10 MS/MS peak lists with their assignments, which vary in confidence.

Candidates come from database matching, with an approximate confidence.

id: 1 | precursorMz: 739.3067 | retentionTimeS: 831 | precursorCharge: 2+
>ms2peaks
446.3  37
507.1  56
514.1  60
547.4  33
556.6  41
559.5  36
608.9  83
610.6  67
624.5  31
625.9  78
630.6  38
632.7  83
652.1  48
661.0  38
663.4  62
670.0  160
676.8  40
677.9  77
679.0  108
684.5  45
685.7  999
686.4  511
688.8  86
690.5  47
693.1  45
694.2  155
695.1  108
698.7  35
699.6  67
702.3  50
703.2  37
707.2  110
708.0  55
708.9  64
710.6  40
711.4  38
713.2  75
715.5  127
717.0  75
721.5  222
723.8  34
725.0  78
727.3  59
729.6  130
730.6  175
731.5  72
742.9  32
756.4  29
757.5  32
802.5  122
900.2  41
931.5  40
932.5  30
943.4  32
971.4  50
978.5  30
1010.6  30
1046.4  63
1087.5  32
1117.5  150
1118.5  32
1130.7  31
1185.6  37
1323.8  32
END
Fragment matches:
- y6, 715.5
- y7 +S, 802.5
- y8 +E, 931.5
- y9 +D, 1046.4
- y10 +A, 1117.5
- y11++ +V, 608.9
- y12++ +C(cam), 688.8
- b5, 547.4
- b9, 971.4
- b10-H2O, 1010.6
- parent-H2O++, 730.6
- y8 M+1, 932.5
- y10 M+1, 1118.5
Ranking:
1. TC(cam)VADESHAGC(cam)E(me)K, probability 0.85
Elemental formula: C57H92N18O24S2
Cleavages seen: 8 of 12

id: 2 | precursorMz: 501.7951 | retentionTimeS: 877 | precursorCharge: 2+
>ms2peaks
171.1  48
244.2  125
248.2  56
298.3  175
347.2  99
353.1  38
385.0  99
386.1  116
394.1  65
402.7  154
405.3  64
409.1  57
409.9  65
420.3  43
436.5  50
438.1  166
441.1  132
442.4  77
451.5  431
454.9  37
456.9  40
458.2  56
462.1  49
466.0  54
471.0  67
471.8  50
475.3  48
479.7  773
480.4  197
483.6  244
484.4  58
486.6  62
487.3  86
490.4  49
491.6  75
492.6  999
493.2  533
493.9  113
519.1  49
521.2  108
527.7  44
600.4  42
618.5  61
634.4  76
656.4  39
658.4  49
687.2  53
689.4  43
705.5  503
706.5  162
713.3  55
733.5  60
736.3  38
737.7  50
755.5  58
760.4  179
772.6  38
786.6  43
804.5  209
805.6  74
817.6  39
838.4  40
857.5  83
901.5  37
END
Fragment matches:
- y2 +TK, 248.2
- y3 +V, 347.2
- y4 +K, 475.3
- y5 +E(me), 618.5
- y6 +S, 705.5
- y7 +V, 804.5
- y7++, 402.7
- y8 +P, 901.5
- y8++, 451.5
- b3 +TPV, 298.3
- b4 +S, 385.0
- b6 +E(me)K, 656.4
- b7 +V, 755.5
- y4-NH3, 458.2
- y5-H2O, 600.4
- b8-H2O, 838.4
- a2, 171.1
- parent-H2O++, 492.6
- y6 M+1, 706.5
- y7 M+1, 805.6
Ranking:
1. TPVSE(me)KVTK, probability 0.90
Elemental formula: C44H79N11O15
Cleavages seen: 7 of 8

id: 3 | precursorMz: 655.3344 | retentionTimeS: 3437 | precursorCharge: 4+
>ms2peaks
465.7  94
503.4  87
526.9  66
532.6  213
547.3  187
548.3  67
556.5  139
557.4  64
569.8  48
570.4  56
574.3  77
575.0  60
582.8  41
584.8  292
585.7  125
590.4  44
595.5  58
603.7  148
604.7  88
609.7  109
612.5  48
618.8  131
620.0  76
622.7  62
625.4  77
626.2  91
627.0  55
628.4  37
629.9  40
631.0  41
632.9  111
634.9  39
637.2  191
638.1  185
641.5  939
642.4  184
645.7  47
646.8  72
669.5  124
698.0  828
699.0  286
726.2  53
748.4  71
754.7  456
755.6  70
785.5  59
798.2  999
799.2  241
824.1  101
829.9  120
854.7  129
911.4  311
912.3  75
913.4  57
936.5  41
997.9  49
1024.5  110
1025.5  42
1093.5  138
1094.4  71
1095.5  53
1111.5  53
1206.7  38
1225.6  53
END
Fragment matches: no assignments
Ranking: no confident match

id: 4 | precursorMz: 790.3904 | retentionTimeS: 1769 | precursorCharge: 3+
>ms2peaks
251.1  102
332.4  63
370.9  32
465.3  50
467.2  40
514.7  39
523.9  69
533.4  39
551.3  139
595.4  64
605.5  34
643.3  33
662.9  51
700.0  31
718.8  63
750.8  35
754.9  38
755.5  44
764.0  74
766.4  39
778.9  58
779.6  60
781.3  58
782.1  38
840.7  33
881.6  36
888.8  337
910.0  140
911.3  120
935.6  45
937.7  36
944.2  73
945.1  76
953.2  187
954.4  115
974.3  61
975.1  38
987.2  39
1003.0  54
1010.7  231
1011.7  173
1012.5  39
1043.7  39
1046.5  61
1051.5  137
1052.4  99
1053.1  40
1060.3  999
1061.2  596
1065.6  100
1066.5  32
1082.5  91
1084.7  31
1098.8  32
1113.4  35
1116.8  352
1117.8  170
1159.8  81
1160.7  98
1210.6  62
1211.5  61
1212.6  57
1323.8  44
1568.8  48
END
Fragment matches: no assignments
Ranking: not identified

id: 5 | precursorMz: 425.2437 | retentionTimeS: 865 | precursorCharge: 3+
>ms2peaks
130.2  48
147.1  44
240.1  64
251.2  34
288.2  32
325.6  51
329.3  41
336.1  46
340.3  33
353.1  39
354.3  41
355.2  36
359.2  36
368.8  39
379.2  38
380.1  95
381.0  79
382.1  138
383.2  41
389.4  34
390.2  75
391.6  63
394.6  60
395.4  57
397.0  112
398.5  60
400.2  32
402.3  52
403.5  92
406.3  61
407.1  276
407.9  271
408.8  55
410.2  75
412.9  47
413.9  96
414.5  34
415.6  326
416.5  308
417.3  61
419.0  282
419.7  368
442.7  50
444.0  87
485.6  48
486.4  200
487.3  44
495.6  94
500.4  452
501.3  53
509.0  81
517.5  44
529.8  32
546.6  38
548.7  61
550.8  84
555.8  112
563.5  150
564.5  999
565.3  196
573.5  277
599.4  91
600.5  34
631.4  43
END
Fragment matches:
- y1 +K, 147.1
- y8++, 495.6
- y9++ +R, 573.5
- b7++, 444.0
- b8++ +I, 500.4
- b9++ +Q, 564.5
- y8-H2O++, 486.4
- b3-H2O, 380.1
Ranking:
1. QRLRC(pam)ASIQK, probability 0.60

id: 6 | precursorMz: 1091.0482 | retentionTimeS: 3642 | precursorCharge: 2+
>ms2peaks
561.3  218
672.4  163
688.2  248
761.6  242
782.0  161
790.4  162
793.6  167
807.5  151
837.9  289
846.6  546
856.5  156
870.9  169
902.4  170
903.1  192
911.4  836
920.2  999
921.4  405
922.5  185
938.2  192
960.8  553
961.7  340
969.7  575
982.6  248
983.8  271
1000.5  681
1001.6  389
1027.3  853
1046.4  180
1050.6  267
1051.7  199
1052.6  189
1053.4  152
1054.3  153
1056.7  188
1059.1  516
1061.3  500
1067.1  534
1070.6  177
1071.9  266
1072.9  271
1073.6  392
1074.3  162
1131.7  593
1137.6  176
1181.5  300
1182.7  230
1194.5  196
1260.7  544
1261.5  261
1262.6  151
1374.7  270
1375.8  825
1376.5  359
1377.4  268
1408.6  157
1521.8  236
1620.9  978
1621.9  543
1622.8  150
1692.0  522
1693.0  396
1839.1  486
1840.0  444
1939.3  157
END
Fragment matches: no assignments
Ranking: none found

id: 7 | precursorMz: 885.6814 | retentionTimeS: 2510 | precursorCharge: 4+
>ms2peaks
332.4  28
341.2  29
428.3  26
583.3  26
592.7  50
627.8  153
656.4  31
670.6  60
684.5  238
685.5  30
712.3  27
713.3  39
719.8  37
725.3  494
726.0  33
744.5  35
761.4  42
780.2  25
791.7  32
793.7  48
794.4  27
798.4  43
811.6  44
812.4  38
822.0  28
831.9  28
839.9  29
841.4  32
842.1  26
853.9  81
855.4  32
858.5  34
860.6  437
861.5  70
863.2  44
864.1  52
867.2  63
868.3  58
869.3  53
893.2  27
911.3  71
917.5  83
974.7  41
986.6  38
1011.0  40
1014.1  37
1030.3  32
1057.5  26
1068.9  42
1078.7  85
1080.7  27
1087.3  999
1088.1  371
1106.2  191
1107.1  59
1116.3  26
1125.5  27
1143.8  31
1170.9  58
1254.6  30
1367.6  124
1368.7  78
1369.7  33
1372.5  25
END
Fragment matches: no assignments
Ranking: unknown

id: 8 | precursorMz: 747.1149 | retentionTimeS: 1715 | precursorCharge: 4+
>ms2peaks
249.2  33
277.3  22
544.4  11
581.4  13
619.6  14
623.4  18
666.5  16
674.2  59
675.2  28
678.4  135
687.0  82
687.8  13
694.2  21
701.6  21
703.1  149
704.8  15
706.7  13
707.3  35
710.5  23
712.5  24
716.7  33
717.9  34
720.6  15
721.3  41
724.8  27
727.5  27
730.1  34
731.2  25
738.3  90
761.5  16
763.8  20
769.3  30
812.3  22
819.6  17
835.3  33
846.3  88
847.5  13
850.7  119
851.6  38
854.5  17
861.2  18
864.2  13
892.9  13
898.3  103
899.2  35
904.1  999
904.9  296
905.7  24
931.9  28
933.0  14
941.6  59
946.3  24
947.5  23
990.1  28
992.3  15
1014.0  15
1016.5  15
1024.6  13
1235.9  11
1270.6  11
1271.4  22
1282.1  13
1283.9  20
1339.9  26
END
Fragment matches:
- y6, 727.5
- y15++, 931.9
- y21+++, 850.7
- b2 +YI, 277.3
- y6-NH3, 710.5
- a2, 249.2
- y22+++ or b22+++, 904.1
Ranking:
1. YIC(cam)ENQDSISSKLKEC(pam)C(cam)EKPLLEK, probability 0.70

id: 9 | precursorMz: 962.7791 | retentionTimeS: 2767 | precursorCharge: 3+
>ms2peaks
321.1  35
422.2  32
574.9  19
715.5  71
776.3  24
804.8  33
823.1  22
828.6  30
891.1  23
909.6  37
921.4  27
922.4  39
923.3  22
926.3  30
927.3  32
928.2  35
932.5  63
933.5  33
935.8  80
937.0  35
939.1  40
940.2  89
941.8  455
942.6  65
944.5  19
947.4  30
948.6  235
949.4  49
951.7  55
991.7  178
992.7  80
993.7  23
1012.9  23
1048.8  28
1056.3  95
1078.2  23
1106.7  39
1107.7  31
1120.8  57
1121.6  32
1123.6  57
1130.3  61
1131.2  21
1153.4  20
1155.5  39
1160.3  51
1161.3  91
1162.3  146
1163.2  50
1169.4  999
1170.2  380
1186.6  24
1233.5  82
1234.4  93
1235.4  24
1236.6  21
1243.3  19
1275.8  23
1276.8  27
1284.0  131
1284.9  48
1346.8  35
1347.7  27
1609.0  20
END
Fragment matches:
- y6, 715.5
- y7 +L, 828.6
- y8 +Y, 991.7
- y9 +D, 1106.7
- y13++, 804.8
- y17++, 1056.3
- y19++ +PE, 1169.4
- y20++ +K, 1233.5
- y21++ +T, 1284.0
- b2 +C(cam)C(cam), 321.1
- b3 +T, 422.2
- b14++, 891.1
- b19++, 1186.6
- b20-H2O++, 1234.4
- y8 M+1, 992.7
- y9 M+1, 1107.7
Ranking:
1. C(cam)C(cam)TKPESERMPC(pam)TEDYLSLILNR, probability 0.70

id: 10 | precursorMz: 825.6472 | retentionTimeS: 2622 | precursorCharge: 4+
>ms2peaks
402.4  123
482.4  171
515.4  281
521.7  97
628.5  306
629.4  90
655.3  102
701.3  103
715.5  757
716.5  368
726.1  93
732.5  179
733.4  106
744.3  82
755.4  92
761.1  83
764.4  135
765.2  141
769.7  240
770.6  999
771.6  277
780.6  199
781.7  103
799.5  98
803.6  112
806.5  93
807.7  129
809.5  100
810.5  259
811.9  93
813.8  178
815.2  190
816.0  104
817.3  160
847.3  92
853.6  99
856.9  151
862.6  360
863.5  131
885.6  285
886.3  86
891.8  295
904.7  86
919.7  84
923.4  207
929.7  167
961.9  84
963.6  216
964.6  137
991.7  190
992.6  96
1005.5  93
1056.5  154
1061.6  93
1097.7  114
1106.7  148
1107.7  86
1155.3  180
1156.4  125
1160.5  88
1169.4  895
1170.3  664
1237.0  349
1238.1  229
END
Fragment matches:
- y3 +LNR, 402.4
- y4 +I, 515.4
- y5 +L, 628.5
- y6 +S, 715.5
- y8 +YL, 991.7
- y9 +D, 1106.7
- y19++, 1169.4
- b8, 963.6
- b8++, 482.4
- b18++, 1097.7
- b19++ +D, 1155.3
- b19+++, 770.6
- b20++ +Y, 1237.0
- b21+++ +L, 862.6
- y5 M+1, 629.4
- y6 M+1, 716.5
- b8 M+1, 964.6
- y8 M+1, 992.6
- y9 M+1, 1107.7
Ranking:
1. VGTRC(cam)C(cam)TKPESERMPC(cam)TE(me)DYLSLILNR, probability 0.10
2. VGTRC(cam)C(cam)TKPE(me)SERMPC(cam)TEDYLSLILNR, probability 0.10
3. VGTRC(cam)C(cam)TKPESE(me)RMPC(cam)TEDYLSLILNR, probability 0.10
Same sequence; the site is what is uncertain.

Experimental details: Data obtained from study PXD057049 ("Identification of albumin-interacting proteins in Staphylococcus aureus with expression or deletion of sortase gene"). The sample was obtained from Staphylococcus aureus. Proteins were subjected to digestion with trypsin. Acquired on LTQ Orbitrap Elite with CID. Expect fragment mass errors of up to 0.5 m/z.